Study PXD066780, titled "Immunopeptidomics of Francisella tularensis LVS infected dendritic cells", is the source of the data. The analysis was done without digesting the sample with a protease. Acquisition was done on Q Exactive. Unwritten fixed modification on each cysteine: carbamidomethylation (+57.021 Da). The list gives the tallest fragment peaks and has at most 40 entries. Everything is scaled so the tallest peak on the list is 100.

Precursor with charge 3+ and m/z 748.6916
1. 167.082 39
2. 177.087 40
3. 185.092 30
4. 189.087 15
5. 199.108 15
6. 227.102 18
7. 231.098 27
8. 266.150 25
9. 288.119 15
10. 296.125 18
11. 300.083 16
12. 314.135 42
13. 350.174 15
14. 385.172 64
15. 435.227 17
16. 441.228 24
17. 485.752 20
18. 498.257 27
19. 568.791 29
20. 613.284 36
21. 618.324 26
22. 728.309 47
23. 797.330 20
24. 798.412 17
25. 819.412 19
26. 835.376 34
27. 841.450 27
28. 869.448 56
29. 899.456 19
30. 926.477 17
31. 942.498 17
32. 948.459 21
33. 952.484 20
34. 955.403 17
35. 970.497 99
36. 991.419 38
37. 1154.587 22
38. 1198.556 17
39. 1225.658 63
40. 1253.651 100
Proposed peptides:
- APETRSQVTPSVPSEALDDSTG	90%
Modifications: none
Intensity explained: 65%
Bond coverage: 6 of 21
Order taken from the database: A1-V8, P10-S11, P13-A16, L17-S20, T21-G22
Peak identities:
177.09,y2
991.42,y10
869.45,b8
435.23,b8(2+)
970.50,b9
485.75,b9(2+)
1154.59,b11
1253.65,b12
819.41,b16(2+)
952.48,b9-18
568.79,b11-18(2+)
618.32,b12-18(2+)
841.45,a8
942.50,a9
1225.66,a12
288.12,internal SEA
296.13,internal PSE-18
314.14,internal PSE
385.17,internal PSEA
498.26,internal PSEAL
613.28,internal PSEALD